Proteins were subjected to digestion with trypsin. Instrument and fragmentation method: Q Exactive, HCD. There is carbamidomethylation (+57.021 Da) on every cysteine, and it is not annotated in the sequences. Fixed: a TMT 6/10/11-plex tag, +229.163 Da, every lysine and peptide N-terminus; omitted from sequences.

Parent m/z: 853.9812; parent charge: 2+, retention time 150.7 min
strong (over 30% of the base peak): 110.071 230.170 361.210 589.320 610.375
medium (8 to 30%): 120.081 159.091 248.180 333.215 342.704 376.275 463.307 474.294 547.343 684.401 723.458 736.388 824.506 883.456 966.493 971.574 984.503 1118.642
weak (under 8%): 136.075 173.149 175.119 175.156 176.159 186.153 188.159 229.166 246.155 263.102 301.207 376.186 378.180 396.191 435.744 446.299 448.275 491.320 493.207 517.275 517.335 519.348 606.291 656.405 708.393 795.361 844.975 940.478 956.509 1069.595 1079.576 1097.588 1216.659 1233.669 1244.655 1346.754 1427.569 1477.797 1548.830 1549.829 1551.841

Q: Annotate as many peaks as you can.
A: y1 at 376.275; y2 at 463.307; y3 at 610.375; y4 at 723.458; y5 at 824.506; y6 at 971.574; y7 at 1118.642; y8 at 1233.669; y9 at 1346.754; b1 at 361.210; b2 at 474.294; b3 at 589.320; b4 at 736.388; b5 at 883.456; b6 at 984.503; b7 at 1097.588; b8 at 1244.655; b6-H2O at 966.493; b7-H2O at 1079.576; a1 at 333.215; a2 at 446.299; a4 at 708.393; a6 at 956.509; a7 at 1069.595; a8 at 1216.659; precursor-H2O²⁺ at 844.975; int DF at 263.102; int LDF at 376.186; int FFT-H2O at 378.180; int FFT at 396.191; immonium F at 120.081; tag ion at 230.170

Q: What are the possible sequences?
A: MLDFFTIFSK (confidence 99%)

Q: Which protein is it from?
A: Signal recognition particle receptor subunit alpha (Srpra, Q9DBG7), residues 1 to 10.

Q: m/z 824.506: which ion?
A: The signal at m/z 824.506 is annotated y5: the last 5 residues (TIFSK), charge 1+.

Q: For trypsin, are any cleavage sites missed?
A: Missed cleavages: none.